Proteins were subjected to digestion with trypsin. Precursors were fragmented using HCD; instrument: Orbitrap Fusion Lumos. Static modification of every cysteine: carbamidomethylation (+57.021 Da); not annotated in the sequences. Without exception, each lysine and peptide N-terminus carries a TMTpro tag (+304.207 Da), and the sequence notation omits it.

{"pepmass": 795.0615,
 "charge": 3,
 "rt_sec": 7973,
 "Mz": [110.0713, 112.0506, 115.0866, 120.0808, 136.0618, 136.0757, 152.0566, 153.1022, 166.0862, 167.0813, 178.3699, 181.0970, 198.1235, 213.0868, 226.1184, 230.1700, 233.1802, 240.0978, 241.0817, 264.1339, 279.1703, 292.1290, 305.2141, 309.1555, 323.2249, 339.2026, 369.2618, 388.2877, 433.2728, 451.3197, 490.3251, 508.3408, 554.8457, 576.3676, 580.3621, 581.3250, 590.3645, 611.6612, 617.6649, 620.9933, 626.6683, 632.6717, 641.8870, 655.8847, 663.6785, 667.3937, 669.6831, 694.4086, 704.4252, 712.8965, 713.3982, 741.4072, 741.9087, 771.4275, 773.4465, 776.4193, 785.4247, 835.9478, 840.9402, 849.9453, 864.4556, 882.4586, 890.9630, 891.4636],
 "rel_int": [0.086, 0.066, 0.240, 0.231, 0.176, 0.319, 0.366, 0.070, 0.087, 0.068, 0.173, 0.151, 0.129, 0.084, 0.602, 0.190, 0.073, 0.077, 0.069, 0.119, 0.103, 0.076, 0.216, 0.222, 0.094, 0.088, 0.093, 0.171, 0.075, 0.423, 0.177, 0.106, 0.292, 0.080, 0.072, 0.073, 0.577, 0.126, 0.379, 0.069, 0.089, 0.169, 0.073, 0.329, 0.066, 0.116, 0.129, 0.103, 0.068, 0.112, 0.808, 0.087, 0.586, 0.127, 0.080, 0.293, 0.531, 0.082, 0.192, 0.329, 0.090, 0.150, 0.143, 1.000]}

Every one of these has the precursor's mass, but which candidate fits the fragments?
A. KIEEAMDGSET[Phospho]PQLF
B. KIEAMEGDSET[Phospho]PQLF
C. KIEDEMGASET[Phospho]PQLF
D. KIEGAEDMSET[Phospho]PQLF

The answer is A. A count of matched b and y ions gives 11 for A, 8 for B, 7 for C and 7 for D.

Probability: 0.90
Other contenders: KIEEAMDGS[Phospho]ETPQLF [0.05]
Fragment matches (best match):
  166.0862 y1 +F
  279.1703 y2 +L
  369.2618 b1²⁺ +K
  490.3251 b3²⁺ +IE
  554.8457 b4²⁺ +E
  590.3645 b5²⁺ +A
  655.8847 b6²⁺ +M
  713.3982 b7²⁺ +D
  741.9087 b8²⁺ +G
  785.4247 b9²⁺ +S
  849.9453 b10²⁺ +E
  776.4193 b9-H2O²⁺
  840.9402 b10-H2O²⁺
  891.4636 b11-H3PO4²⁺
  198.1235 PQ-CO internal
  226.1184 PQ internal
  339.2026 PQL internal
  120.0808 F immonium
  305.2141 cleaved tag